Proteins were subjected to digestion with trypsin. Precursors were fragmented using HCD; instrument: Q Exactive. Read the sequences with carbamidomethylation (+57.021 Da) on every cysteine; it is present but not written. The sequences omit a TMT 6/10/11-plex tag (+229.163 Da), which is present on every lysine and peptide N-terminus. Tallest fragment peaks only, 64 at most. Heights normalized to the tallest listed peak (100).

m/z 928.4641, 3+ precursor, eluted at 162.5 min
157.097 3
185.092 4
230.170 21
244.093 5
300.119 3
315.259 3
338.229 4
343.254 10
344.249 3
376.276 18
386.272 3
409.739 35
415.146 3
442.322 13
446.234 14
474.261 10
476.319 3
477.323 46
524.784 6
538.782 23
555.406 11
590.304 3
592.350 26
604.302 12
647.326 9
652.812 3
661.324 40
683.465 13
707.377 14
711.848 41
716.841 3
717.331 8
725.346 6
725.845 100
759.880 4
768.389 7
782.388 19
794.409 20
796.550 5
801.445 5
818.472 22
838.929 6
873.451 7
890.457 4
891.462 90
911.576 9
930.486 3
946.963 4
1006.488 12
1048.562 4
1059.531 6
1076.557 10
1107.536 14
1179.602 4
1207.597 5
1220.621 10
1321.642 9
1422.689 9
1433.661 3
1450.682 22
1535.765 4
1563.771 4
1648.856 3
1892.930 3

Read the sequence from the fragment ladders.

The precursor at m/z 928.4641, charge 3+, has a neutral mass of 2782.370 Da.

y ladder (C-terminus first), start = water + proton (19.018):
y1 376.276: +357.258 = K(+229.16)
y2 477.323: +101.047 = T
y3 592.350: +115.027 = D
y4 707.377: +115.027 = D
y5 794.409: +87.032 = S
y6 891.462: +97.053 = P
y7 1006.488: +115.026 = D
y8 1107.536: +101.048 = T
y9 1220.621: +113.085 = L/I
The gap from the last y ion to the whole peptide (MH+) is 1562.76, which corresponds to a gap of unknown composition

Start at 1.007 (a proton) and follow the b series from the N-terminus:
b1 386.272: +385.265 = R with the terminal +229.16
b 818.472: +432.200 = a gap of unknown composition
b 1076.557: +258.085 = a mass that would fit E + E
b 1207.597: +131.040 = M
b 1321.642: +114.045 = N
b 1450.682: +129.040 = E
b 1563.771: +113.089 = L/I
b 1892.930: +329.159 = a gap of unknown composition

Putting the steps together: R<432.200><258.085>MNELLTDPSDDTK. This is not a full sequence. I and L are not distinguished.

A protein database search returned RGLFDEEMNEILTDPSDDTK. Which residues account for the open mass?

GLFD weighs 432.201, for the gap of 432.200.
EE weighs 258.085, for the gap of 258.085.
The peptide's calculated mass is 2782.374 Da.

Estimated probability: 99%
Explained peaks: 376.276 [y1]; 477.323 [y2]; 592.350 [y3]; 707.377 [y4]; 794.409 [y5]; 891.462 [y6]; 446.234 [y6(2+)]; 1006.488 [y7]; 1107.536 [y8]; 1220.621 [y9]; 386.272 [b1]; 818.472 [b5]; 409.739 [b5(2+)]; 474.261 [b6(2+)]; 1076.557 [b7]; 538.782 [b7(2+)]; 1207.597 [b8]; 604.302 [b8(2+)]; 1321.642 [b9]; 661.324 [b9(2+)]; 1450.682 [b10]; 725.845 [b10(2+)]; 1563.771 [b11]; 782.388 [b11(2+)]; 838.929 [b12(2+)]; 1892.930 [b14]; 946.963 [b14(2+)]; 873.451 [y6-18]; 801.445 [b5-17]; 930.486 [b6-17]; 1059.531 [b7-17]; 652.812 [b9-17(2+)]; 1433.661 [b10-17]; 716.841 [b10-18(2+)]; 717.331 [b10-17(2+)]; 1048.562 [a7]; 1179.602 [a8]; 1422.689 [a10]; 1535.765 [a11]; 157.097 [PS-28 internal]; 185.092 [PS internal]; 244.093 [NE internal]; 300.119 [DPS internal]; 415.146 [DPSD internal]; 230.170 [intact tag]